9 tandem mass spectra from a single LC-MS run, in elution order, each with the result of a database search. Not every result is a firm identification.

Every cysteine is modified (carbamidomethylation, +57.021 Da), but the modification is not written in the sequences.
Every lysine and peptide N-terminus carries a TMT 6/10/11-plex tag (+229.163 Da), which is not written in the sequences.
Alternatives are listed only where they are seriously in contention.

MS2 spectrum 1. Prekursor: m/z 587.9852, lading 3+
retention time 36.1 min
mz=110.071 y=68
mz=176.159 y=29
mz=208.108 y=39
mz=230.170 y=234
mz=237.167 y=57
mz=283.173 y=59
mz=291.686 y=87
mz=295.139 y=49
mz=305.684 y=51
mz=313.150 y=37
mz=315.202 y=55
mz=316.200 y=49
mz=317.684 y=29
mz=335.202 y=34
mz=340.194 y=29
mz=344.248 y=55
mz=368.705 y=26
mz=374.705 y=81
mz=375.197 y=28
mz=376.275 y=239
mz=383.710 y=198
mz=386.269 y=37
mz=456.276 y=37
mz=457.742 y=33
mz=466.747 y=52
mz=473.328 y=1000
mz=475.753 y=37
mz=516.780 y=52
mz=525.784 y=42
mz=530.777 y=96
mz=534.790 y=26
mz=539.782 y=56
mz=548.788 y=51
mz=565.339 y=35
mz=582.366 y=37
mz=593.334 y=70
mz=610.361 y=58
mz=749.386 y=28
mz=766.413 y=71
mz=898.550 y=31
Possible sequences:
  RSHSS(+79.97)PSQIPK, probability 50%
  RSHS(+79.97)SPSQIPK, probability 50%
Marked peaks (top candidate): y1 = 376.275 | y2 = 473.328 | y2^2+ = 237.167 | y6 = 898.550 | b1 = 386.269 | b3 = 610.361 | b3^2+ = 305.684 | b2-17 = 456.276 | b3-17 = 593.334 | b4-18^2+ = 340.194 | b5-98 = 766.413 | b5-98^2+ = 383.710 | b7-98^2+ = 475.753 | b8-98^2+ = 539.782 | a3 = 582.366 | PSQ-18 internal = 295.139 | PSQ internal = 313.150 | Imm-H = 110.071 | tag ion = 230.170

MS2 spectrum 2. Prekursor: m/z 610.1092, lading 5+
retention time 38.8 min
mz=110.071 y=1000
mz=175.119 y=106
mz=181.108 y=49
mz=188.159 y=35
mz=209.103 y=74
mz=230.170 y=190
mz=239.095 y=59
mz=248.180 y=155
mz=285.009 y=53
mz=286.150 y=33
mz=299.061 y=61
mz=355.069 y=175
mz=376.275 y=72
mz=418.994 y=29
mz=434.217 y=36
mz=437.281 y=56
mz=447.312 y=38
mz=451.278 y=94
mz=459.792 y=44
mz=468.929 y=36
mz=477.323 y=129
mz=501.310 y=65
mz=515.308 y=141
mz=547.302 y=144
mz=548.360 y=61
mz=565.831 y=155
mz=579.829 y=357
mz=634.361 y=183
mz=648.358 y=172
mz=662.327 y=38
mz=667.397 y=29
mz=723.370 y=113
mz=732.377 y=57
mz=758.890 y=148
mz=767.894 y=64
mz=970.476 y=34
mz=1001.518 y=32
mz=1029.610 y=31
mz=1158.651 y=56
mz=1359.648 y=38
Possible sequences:
  AKNEQEHHAGGDS(+79.97)QKDIMQR, probability 99%
Marked peaks: y1 = 175.119 | y3 = 434.217 | y4 = 547.302 | y5 = 662.327 | b4^2+ = 451.278 | b5 = 1029.610 | b5^2+ = 515.308 | b6 = 1158.651 | b6^2+ = 579.829 | b7^2+ = 648.358 | y2-17 = 286.150 | y11-98^2+ = 723.370 | y12-98^2+ = 758.890 | HA-28 internal = 181.108 | HA internal = 209.103 | Imm-H = 110.071 | tag ion = 230.170

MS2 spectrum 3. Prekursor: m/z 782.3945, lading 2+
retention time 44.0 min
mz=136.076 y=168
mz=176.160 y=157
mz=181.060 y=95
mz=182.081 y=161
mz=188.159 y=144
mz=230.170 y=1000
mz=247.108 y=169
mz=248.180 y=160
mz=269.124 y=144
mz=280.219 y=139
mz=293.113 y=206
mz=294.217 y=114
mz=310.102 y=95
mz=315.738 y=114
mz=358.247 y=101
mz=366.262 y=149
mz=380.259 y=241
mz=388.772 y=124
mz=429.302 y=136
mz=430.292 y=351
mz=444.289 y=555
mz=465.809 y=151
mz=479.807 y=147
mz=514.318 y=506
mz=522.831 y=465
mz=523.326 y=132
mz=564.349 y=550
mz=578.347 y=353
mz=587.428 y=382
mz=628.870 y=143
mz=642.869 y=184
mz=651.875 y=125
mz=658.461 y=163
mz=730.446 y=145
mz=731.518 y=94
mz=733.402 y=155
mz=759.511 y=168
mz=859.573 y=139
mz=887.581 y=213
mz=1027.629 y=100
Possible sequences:
  KATQAS(+79.97)QEY, probability 99%
Marked peaks: y1 = 182.081 | b1 = 587.428 | b2 = 658.461 | b3 = 759.511 | b4^2+ = 444.289 | b5^2+ = 479.807 | y2-18 = 293.113 | b6-98 = 1027.629 | b6-98^2+ = 514.318 | b7-98^2+ = 578.347 | b8-98^2+ = 642.869 | a3 = 731.518 | parent-98^2+ = 733.402 | Imm-Y = 136.076 | tag ion = 230.170

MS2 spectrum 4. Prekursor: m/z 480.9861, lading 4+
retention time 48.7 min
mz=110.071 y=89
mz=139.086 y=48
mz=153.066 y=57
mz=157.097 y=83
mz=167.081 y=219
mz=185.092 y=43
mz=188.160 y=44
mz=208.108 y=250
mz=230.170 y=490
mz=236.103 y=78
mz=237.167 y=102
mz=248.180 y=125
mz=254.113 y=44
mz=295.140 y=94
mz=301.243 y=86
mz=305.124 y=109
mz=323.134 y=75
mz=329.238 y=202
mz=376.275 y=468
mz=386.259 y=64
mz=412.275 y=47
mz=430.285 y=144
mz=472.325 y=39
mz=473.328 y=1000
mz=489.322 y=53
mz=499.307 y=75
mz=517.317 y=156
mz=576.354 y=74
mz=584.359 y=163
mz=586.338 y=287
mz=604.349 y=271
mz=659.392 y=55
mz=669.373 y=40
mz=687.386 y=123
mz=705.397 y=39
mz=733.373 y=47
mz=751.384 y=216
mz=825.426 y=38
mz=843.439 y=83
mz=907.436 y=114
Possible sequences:
  VTSSM(+15.99)SS(+79.97)PSMQPK, probability 75%
  VTSSM(+15.99)SSPS(+79.97)MQPK, probability 10%
  VTSSM(+15.99)S(+79.97)SPSMQPK, probability 10%
Marked peaks (top candidate): y1 = 376.275 | y2 = 473.328 | y2^2+ = 237.167 | b1 = 329.238 | b2 = 430.285 | b3 = 517.317 | b4 = 604.349 | b5 = 751.384 | y3-17 = 584.359 | b2-18 = 412.275 | b3-18 = 499.307 | b4-18 = 586.338 | b5-64 = 687.386 | b5-18 = 733.373 | b7-98 = 907.436 | a1 = 301.243 | a3 = 489.322 | a4 = 576.354 | PS-28 internal = 157.097 | PS-18 internal = 167.081 | PS internal = 185.092 | tag ion = 230.170

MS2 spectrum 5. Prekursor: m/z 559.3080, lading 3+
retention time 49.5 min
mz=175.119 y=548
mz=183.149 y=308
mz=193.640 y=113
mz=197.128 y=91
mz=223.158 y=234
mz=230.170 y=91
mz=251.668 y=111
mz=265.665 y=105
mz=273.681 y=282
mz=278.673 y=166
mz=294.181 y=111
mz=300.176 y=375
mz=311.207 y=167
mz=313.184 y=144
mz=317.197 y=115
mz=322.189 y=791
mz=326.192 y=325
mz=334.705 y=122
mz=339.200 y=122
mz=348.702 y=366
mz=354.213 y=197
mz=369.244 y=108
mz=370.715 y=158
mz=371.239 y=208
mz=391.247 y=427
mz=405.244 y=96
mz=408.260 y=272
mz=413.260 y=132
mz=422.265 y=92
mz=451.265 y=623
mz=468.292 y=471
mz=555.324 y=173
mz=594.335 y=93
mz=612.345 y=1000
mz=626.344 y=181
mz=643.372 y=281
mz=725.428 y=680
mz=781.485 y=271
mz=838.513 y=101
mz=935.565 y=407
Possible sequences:
  RSTS(+79.97)PIIGSPPVR, probability 45%
  RST(+79.97)SPIIGSPPVR, probability 40%
  RS(+79.97)TSPIIGSPPVR, probability 15%
Marked peaks (top candidate): y1 = 175.119 | y3 = 371.239 | y4 = 468.292 | y5 = 555.324 | y6 = 612.345 | y7 = 725.428 | y8 = 838.513 | y9 = 935.565 | b1^2+ = 193.640 | y3-17 = 354.213 | y4-17 = 451.265 | y6-18 = 594.335 | b3-18^2+ = 278.673 | b4-98 = 643.372 | b4-98^2+ = 322.189 | b5-98^2+ = 370.715 | PV internal = 197.128 | PPV internal = 294.181 | tag ion = 230.170

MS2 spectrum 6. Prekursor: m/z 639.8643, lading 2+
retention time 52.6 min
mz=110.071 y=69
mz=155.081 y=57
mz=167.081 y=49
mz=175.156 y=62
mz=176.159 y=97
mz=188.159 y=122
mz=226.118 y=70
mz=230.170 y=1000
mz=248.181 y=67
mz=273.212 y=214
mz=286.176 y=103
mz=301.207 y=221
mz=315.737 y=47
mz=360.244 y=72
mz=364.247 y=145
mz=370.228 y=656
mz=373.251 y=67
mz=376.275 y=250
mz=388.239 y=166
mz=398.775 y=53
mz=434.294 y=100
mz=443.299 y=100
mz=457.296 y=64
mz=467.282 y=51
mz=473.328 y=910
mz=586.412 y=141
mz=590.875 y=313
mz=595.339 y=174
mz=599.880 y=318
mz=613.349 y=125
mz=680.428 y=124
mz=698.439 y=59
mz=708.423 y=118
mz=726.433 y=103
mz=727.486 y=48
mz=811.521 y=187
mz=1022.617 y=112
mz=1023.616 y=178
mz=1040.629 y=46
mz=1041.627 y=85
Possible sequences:
  AGS(+79.97)PALPK, probability 85%
  AS(+79.97)GPALPK, probability 10%
Marked peaks (top candidate): y1 = 376.275 | y2 = 473.328 | y3 = 586.412 | b1 = 301.207 | b5-98 = 595.339 | b6-98 = 708.423 | a1 = 273.212 | parent-98^2+ = 590.875 | tag ion = 230.170

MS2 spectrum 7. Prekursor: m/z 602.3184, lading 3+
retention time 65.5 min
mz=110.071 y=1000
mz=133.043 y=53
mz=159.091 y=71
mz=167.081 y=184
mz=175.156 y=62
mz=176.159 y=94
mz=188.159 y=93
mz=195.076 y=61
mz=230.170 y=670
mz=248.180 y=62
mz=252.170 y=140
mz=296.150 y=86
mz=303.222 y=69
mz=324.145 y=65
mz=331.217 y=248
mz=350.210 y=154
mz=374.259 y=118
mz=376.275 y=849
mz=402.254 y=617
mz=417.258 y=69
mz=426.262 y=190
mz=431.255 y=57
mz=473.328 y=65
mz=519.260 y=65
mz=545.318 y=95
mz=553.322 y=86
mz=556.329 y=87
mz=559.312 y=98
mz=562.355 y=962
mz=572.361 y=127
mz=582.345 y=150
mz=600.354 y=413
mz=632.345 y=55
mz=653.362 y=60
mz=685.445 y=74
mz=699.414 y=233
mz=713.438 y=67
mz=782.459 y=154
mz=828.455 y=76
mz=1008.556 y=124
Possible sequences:
  TAPTLS(+79.97)PEHWK, probability 99%
Marked peaks: y1 = 376.275 | y2 = 562.355 | y3 = 699.414 | y3^2+ = 350.210 | y4 = 828.455 | b1 = 331.217 | b2 = 402.254 | b4 = 600.354 | b5 = 713.438 | y9-98^2+ = 653.362 | b4-18 = 582.345 | b6-98 = 782.459 | b8-98 = 1008.556 | a1 = 303.222 | a2 = 374.259 | a4 = 572.361 | a5 = 685.445 | HW-28 internal = 296.150 | HW internal = 324.145 | Imm-H = 110.071 | Imm-W = 159.091 | tag ion = 230.170

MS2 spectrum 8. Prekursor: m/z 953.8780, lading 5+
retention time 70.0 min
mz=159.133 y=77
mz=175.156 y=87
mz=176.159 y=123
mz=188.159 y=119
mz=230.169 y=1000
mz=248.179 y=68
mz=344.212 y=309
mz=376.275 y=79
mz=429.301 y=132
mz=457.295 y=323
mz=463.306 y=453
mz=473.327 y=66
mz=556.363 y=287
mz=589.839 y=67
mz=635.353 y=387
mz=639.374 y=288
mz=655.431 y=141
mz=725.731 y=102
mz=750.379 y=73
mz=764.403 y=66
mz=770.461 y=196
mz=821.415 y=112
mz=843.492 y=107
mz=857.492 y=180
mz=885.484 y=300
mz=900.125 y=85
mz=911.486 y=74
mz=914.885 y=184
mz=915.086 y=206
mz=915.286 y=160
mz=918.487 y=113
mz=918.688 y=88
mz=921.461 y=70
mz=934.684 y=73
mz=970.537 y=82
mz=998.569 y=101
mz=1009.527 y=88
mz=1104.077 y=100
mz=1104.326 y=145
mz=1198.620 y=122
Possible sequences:
  NIVVDDITEQKPEPQDDGKS(+79.97)TES(+79.97)DVKADGDSK, probability 35%
  NIVVDDITEQKPEPQDDGKS(+79.97)T(+79.97)ESDVKADGDSK, probability 30%
  NIVVDDITEQKPEPQDDGKST(+79.97)ES(+79.97)DVKADGDSK, probability 25%
Marked peaks (top candidate): y1 = 376.275 | y2 = 463.306 | y4 = 635.353 | y5 = 750.379 | y6 = 821.415 | y7^2+ = 589.839 | y8^2+ = 639.374 | b1 = 344.212 | b2 = 457.295 | b3 = 556.363 | b4 = 655.431 | b5 = 770.461 | b6 = 885.484 | b7 = 998.569 | b11^2+ = 857.492 | b13^2+ = 970.537 | a2 = 429.301 | tag ion = 230.169

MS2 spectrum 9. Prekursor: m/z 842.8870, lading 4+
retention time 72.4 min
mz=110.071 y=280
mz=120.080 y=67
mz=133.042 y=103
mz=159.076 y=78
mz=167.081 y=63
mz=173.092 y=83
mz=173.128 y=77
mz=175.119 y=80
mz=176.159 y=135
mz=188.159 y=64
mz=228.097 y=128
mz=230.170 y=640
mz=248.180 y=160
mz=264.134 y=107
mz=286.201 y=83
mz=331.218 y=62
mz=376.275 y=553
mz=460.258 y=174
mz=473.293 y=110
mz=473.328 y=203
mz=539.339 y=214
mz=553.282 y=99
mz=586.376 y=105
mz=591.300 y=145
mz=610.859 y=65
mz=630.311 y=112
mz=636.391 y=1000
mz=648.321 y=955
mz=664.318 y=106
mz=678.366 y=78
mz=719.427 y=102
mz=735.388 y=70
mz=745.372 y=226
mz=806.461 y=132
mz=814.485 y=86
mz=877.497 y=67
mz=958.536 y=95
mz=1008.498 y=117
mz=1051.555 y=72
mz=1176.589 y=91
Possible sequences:
  TEMGPPPS(+79.97)PASTCSDASSIASSASM(+15.99)PYK, probability 85%
  another sequence or form, probability 15%
Marked peaks: y1 = 376.275 | y2 = 539.339 | y3 = 636.391 | b1 = 331.218 | b2 = 460.258 | b3 = 591.300 | b4 = 648.321 | b5 = 745.372 | y4-64 = 719.427 | y5-64 = 806.461 | y6-64 = 877.497 | y8-64 = 1051.555 | b4-18 = 630.311 | b8-98 = 1008.498 | b10-98 = 1176.589 | AS internal = 159.076 | Imm-C(cam) = 133.042 | tag ion = 230.170

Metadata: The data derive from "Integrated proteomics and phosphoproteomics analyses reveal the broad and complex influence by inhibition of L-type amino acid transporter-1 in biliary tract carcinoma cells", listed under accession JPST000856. Organism of origin: Homo sapiens. Four biliary tract cancer cell lines were treated with the LAT1-specific inhibitor JPH203 to examine changes in protein expression and phosphorylation signalling. Treated and control samples of each cell line were labelled with tandem mass tags and analysed as whole proteome and as IMAC-enriched phosphoproteome, each labelled set split into several fractions. Conditions of this sample: strain: KKU-100; material: biliary tract cancer cells; extract: IMAC phosphopeptide enrichment. The protease here was trypsin. Run on Q Exactive.